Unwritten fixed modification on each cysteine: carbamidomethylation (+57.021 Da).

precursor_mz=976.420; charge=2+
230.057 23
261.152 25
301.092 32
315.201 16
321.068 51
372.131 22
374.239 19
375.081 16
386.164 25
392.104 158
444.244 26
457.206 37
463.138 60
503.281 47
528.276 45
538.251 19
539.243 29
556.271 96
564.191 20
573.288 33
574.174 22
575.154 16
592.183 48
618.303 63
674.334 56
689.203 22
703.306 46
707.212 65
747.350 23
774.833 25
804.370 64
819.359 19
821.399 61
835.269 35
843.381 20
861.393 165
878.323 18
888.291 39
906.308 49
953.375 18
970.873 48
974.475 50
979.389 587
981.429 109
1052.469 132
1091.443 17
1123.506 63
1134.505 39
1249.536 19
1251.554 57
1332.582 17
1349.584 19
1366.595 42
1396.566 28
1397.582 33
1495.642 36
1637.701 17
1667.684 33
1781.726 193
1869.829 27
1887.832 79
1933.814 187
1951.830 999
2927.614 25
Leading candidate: AVNDGVM[+15.9949]DCLGGEDEINK
Confidence in the match: confident, 99%
Lower-ranked matches: none close
Calculated monoisotopic mass: 1950.8299 Da; Bond coverage: 14 of 17; Protein: LOW QUALITY PROTEIN: complement factor I (cfi, A0ABM3EF61); Measured neutral mass: 1950.825 Da
Annotated peaks: 261.152 y2, 374.239 y3, 503.281 y4, 618.303 y5, 747.350 y6, 804.370 y7, 861.393 y8, 974.475 y9, 1134.505 y10, 1249.536 y11, 1396.566 y12, 1495.642 y13, 1667.684 y15, 1781.726 y16, 457.206 b5, 556.271 b6, 703.306 b7, 1091.443 b10, 843.381 y8-18, 539.243 b6-17, 528.276 a6, 1951.830 precursor, 386.164 int VNDG

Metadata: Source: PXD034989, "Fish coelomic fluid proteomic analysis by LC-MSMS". Protease for the digest: trypsin. The peptides were measured on timsTOF Pro.